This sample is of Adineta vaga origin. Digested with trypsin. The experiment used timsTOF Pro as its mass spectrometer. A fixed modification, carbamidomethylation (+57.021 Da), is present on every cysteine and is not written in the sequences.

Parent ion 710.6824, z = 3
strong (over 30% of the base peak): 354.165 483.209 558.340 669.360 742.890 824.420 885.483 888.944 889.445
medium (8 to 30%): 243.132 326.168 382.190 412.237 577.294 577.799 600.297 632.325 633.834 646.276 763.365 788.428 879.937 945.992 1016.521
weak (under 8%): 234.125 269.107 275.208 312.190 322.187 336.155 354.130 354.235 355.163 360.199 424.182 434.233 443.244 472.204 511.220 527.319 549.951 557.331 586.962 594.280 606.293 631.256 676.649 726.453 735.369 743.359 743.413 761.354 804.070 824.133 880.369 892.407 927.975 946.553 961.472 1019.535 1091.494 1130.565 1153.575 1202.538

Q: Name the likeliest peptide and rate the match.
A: (-17.03)-QELEYFALHMPTEPWKK
Match confidence: 0.99
Alternatives: none

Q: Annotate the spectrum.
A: 243.13 -> EL internal, 269.11 -> HM internal, 275.21 -> y2, 322.19 -> ALH internal, 326.17 -> a3, 336.16 -> b3-H2O, 354.17 -> b3, 382.19 -> LHM internal, 412.24 -> PWK internal, 443.24 -> y7^2, 483.21 -> b4, 511.22 -> EYFA internal, 558.34 -> y4, 577.29 -> y9^2, 577.80 -> y9^2 isotope, 633.83 -> y10^2, 646.28 -> b5, 669.36 -> y11^2, 742.89 -> y12^2, 788.43 -> y6, 824.42 -> y13^2, 879.94 -> y14-H2O^2, 885.48 -> y7, 888.94 -> y14^2, 889.45 -> y14^2 isotope, 1016.52 -> y8, 1153.58 -> y9

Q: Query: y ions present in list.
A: y2, y4, y6, y7, y8, y9, y10, y11, y12, y13 and y14.

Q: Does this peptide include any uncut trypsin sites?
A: Cleavage was missed after K16, for a total of 1.

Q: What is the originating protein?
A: Uncharacterized protein (EDS130_LOCUS27060, A0A814YSF9, Adineta ricciae), residues 550 to 566 (other genes whose proteins hold it: 9).